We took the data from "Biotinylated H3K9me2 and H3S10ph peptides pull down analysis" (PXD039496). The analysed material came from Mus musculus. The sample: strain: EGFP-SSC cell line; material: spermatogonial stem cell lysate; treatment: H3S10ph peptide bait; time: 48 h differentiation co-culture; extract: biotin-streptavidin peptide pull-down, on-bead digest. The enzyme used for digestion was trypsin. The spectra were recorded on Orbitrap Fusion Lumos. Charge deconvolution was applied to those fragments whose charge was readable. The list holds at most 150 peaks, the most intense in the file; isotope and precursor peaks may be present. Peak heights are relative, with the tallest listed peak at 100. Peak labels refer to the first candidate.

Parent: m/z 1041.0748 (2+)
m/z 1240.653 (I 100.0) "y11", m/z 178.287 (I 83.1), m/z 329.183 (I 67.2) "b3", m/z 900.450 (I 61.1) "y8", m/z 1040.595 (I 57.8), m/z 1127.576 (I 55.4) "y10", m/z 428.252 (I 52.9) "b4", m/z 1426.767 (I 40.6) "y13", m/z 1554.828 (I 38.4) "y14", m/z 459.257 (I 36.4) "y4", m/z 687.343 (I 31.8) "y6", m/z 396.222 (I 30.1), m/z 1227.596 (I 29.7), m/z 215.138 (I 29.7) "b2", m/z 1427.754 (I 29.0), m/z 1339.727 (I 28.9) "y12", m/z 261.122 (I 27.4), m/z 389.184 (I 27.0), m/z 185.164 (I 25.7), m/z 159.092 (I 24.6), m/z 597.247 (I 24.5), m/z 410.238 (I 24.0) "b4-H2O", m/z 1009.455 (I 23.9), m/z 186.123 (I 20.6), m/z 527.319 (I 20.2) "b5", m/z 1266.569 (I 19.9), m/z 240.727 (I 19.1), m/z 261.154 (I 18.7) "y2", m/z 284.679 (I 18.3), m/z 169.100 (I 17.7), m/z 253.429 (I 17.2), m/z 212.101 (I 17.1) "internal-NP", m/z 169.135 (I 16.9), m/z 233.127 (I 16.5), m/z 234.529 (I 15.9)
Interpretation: TLNVVQSVLNINVNNPTNK [very high, 99%]
Modifications: none | Mass error: +3.5 ppm | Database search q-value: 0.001 | Observed mass: 2080.135 Da | Residues the ladder does not order: T1-L2, N10-I11, N12-V13, P16-T17, N18-K19